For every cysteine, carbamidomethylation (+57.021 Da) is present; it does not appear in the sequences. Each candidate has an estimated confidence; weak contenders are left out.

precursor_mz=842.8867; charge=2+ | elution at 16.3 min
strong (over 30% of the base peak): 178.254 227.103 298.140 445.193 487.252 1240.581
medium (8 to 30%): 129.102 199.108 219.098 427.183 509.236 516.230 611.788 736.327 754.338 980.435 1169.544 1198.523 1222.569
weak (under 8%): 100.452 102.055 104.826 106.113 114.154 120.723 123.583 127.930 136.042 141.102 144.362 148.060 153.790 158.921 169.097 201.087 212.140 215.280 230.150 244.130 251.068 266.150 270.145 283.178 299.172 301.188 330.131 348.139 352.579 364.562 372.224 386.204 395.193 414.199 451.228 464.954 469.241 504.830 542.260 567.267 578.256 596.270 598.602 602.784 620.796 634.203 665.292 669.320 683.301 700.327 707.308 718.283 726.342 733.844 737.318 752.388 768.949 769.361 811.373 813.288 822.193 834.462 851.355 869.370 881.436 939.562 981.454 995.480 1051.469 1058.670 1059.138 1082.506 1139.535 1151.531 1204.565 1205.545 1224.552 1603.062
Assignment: TKAADPPAENSSAPEAE
Conf.: very high
Molecular formula: C69H109N19O30; Calculated mass: 1683.7588 Da; Error: +0.0 ppm; Cleavages seen: 13 of 16; Organism: Homo sapiens; Order taken from the database: T1-K2, P6-A8
Assigned peaks:
  445.193 y4
  1240.581 b13
  227.103 PE internal
  298.140 PAE internal
  487.252 b5
  1198.523 y12
  1222.569 b13-H2O
  199.108 PE-CO internal
  427.183 y4-H2O
  219.098 y2
  516.230 y5
  1169.544 b12
  611.788 b13-H2O^2
  509.236 PPAEN internal
  395.193 PPAE internal
  596.270 PPAENS internal
  148.060 y1
  881.436 b9
  469.241 b5-H2O
  620.796 b13^2
  230.150 b2
  995.480 b10
  769.361 b16^2
  669.320 b14^2
  372.224 b4
  733.844 b15^2
  266.150 PPA internal
  752.388 b8
  1082.506 b11
  301.188 b3
  201.087 y2-H2O
  169.097 PA internal
  1151.531 b12-H2O
  212.140 b2-H2O
  330.131 y3-H2O
  348.139 y3
  283.178 b3-H2O
  386.204 KAAD internal
  141.102 PA-CO internal
  102.055 E immonium

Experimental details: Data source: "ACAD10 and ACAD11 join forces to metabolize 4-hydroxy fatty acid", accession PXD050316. The sample was taken from Homo sapiens. The sample: material: cell lysate affinity pull-down; extract: anti-HA pull-down. The protein sample was treated with Glu-C for digestion. Fragment spectra were generated by HCD and measured on Orbitrap Fusion Lumos.